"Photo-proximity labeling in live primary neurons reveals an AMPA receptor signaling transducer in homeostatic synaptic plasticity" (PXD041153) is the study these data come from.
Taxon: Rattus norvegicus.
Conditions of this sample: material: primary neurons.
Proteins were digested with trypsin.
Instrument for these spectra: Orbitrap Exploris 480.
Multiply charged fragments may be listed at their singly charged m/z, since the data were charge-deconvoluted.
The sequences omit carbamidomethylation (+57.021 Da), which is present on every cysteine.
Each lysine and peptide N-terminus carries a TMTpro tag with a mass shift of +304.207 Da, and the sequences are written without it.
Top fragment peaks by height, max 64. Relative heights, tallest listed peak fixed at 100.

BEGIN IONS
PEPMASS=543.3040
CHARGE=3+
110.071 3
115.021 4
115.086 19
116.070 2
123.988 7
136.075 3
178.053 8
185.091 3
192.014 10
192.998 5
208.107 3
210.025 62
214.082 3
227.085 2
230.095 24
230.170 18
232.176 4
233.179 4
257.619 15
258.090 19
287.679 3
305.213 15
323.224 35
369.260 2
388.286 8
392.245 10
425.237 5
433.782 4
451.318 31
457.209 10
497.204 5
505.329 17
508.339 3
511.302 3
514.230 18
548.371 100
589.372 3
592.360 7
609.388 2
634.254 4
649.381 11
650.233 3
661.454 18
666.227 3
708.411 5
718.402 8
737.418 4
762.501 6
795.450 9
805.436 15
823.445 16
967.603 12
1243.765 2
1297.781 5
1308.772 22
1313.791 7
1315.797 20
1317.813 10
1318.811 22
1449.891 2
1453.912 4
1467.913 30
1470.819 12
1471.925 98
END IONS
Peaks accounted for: whole tag (305.213) | b1 (392.245) | y1 (451.318) | b2 (505.329) | y2 (548.371) | b3 (592.360) | b4 (649.381) | b5-H2O (718.402) | a6 (795.450) | b6-H2O (805.436) | b6 (823.445)
Putative IDs:
* SLSGSSPCPK: 99%
PTMs: only the fixed ones
Mass error: +0.3 ppm
Share of listed intensity explained: 28%
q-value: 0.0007
From protein: Serine/arginine repetitive matrix 2 (Srrm2, A0A8I6A2Y2)
Residues: 772-781
Species: Rattus norvegicus
Precursor neutral mass: 1626.890 Da